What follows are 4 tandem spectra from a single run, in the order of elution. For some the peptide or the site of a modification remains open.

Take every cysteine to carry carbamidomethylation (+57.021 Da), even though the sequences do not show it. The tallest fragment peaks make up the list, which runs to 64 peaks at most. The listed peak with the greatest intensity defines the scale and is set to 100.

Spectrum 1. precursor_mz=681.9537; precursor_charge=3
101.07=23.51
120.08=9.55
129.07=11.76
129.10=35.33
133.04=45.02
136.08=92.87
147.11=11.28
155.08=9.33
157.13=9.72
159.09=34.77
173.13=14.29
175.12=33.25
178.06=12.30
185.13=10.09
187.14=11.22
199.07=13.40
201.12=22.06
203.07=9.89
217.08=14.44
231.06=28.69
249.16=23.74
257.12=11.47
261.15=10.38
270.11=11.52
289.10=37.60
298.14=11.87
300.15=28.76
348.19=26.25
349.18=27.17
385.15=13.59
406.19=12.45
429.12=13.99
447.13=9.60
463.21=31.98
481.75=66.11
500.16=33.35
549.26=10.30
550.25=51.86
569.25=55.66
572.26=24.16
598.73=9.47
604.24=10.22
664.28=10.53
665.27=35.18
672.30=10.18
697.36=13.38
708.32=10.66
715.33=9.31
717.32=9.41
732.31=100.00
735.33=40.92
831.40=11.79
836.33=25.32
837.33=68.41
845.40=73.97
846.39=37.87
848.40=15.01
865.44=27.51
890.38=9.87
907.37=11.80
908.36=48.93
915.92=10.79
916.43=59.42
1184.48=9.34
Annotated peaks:
101.07 → imm Q
129.10 → y(1)-H2O
133.04 → imm C(cam)
136.08 → imm Y
147.11 → y(1)
173.13 → a(2)
201.12 → b(2)
257.12 → int(AGQ)
261.15 → y(2)
298.14 → b(3)-H2O
348.19 → y(3)
463.21 → y(4)
550.25 → y(5)
572.26 → b(6)
598.73 → y(11)^2+
665.27 → y(6)
717.32 → b(7)-H2O
735.33 → b(7)
831.40 → b(8)-NH3
837.33 → y(8)
908.36 → y(9)
Best match: LSDAGQYLCQAGDDSN(deam)SNK
Estimated confidence: 98%

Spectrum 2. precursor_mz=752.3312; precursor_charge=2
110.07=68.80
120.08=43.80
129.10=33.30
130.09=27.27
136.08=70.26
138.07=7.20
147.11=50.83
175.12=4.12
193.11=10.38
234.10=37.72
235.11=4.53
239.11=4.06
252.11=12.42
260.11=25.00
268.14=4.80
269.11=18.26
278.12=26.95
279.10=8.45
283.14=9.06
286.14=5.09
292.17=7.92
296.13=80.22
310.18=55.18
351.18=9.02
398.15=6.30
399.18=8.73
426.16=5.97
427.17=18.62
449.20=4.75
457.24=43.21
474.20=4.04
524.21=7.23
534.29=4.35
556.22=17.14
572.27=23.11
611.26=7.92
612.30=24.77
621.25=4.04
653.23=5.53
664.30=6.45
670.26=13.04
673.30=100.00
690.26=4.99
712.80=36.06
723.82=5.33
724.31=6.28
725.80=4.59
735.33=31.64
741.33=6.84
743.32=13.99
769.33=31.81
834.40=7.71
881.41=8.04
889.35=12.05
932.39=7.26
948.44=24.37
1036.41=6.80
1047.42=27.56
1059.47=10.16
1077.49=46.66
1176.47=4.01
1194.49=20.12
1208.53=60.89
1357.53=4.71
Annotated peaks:
110.07 → imm H
120.08 → imm F
129.10 → y(1)-H2O
130.09 → y(1)-NH3
136.08 → imm Y
147.11 → y(1)
239.11 → int(TH)
268.14 → a(3)
269.11 → int(HM)
278.12 → b(3)-H2O
279.10 → int(YD)
292.17 → y(2)-H2O
296.13 → b(3)
310.18 → y(2)
398.15 → int(HME)
399.18 → a(4)
426.16 → int(YDF)
427.17 → b(4)
457.24 → y(3)
474.20 → int(MENV)
524.21 → b(9)^2+
556.22 → b(5)
572.27 → y(4)
653.23 → b(6)-NH3
664.30 → y(10)-H2O^2+
670.26 → b(6)
673.30 → y(10)^2+
723.82 → y(11)^2+
735.33 → y(5)
741.33 → a(7)
743.32 → precursor-H2O^2+
769.33 → b(7)
834.40 → y(6)
932.39 → b(8)
948.44 → y(7)
1047.42 → b(9)
1059.47 → y(8)-H2O
1077.49 → y(8)
1176.47 → b(10)-H2O
1194.49 → b(10)
1208.53 → y(9)
Best match: GTHMENVYDFYK
Estimated confidence: 99%

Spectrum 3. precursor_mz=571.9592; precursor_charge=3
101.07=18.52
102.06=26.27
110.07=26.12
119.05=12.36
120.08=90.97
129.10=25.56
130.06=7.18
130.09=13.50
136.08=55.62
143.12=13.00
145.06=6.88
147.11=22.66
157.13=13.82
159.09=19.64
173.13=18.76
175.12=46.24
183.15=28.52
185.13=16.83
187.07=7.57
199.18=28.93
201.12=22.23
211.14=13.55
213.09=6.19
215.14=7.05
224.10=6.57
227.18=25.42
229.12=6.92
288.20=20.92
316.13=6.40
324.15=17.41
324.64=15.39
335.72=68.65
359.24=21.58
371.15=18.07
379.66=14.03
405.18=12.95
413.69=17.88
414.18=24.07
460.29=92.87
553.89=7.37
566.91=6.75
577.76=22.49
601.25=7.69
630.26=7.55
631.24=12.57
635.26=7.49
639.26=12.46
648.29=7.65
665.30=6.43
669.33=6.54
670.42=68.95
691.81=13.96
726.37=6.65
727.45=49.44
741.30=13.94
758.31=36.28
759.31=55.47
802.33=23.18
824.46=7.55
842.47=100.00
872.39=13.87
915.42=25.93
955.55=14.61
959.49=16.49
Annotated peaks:
101.07 → imm Q
110.07 → imm H
120.08 → imm F
145.06 → int(SG)
157.13 → int(AL-CO)
175.12 → y(1)
183.15 → int(PI-CO)
185.13 → int(AL)
201.12 → int(LD-CO)
211.14 → int(PI)
215.14 → int(IT)
229.12 → int(LD)
288.20 → y(2)
335.72 → y(6)^2+
359.24 → y(3)
371.15 → b(7)-NH3^2+
379.66 → b(7)^2+
460.29 → y(4)
630.26 → b(6)
670.42 → y(6)
727.45 → y(7)
741.30 → b(7)-NH3
758.31 → b(7)
824.46 → y(8)-H2O
842.47 → y(8)
955.55 → y(9)
Best match: FSHSGNQLDGPITALR picked at isotope +1
Estimated confidence: 45%
Other contenders: FSHSGN(deam)QLDGPITALR, 40%; FSHSGNQ(deam)LDGPITALR, 5%

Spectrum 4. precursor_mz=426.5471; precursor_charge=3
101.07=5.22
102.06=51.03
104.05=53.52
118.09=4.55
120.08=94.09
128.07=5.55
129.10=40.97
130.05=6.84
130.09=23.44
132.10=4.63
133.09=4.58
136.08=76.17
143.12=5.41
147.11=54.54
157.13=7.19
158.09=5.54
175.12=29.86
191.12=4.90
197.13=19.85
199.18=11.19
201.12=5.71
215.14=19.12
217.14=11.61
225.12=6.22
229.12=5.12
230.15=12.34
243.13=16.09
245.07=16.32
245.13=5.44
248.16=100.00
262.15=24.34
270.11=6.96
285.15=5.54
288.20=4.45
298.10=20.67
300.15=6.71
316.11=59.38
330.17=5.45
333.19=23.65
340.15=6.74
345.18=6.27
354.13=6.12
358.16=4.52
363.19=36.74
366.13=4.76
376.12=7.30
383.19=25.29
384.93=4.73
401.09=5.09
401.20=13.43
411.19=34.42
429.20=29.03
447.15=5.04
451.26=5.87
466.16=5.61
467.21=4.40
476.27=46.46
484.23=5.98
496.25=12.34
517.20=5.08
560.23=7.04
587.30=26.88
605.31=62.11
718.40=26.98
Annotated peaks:
102.06 → a(1)
104.05 → imm M
129.10 → y(1)-H2O
130.09 → y(1)-NH3
147.11 → y(1)
201.12 → int(LD-CO)
215.14 → int(LE-CO)
225.12 → int(LE-H2O)
229.12 → int(LD)
230.15 → y(2)-H2O
243.13 → int(LE)
245.07 → b(2)
248.16 → y(2)
298.10 → b(3)-H2O
300.15 → int(DAL)
316.11 → b(3)
330.17 → int(LDT)
340.15 → int(ELD-H2O)
345.18 → y(3)-H2O
358.16 → int(ELD)
363.19 → y(3)
401.20 → a(4)
411.19 → b(4)-H2O
429.20 → b(4)
476.27 → y(4)
560.23 → b(5)
587.30 → y(5)-H2O
605.31 → y(5)
718.40 → y(6)
Best match: EDALMLELDTK
Estimated confidence: 99%

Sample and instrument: Organism(s): Homo sapiens. Experimental condition: material: colorectal tissue, microdissected cells (FFPE); clinical group: normal mucosa. Protease used: trypsin. Acquired with HCD fragmentation.